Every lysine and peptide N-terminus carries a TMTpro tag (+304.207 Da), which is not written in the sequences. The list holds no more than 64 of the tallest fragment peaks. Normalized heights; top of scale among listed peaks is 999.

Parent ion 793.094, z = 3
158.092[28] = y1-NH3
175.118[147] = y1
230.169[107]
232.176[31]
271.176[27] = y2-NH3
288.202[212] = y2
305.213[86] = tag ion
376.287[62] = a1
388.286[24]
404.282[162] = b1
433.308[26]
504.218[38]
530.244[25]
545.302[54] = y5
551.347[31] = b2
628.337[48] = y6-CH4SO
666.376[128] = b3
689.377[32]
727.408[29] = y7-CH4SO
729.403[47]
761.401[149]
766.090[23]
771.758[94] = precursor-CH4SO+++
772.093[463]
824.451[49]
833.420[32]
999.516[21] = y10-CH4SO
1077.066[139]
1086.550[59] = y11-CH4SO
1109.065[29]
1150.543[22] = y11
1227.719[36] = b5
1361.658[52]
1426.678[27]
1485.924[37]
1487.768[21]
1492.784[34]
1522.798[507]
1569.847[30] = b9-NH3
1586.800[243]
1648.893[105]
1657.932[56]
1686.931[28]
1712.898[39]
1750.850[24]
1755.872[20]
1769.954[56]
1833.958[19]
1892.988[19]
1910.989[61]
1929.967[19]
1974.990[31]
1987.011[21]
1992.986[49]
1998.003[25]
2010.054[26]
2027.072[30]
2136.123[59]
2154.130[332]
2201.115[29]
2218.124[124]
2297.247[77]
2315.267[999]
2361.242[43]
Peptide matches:
  VFDKESNGTVM[+15.9949]GAELR	very likely
Matched intensity: 22%
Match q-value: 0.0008
From protein: Myosin light chain 4 (Myl4, P09541)

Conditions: The biological material was derived from Mus musculus. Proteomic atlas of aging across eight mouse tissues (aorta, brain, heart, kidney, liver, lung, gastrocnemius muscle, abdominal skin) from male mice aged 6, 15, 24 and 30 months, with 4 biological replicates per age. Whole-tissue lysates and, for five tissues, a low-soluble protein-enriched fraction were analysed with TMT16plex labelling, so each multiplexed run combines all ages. Conditions of this sample: strain: C57BL/6J; genotype: wild type; mixed in run: ages 6, 15, 24 and 30 months. Enzyme: trypsin. The instrument was Orbitrap Fusion Lumos.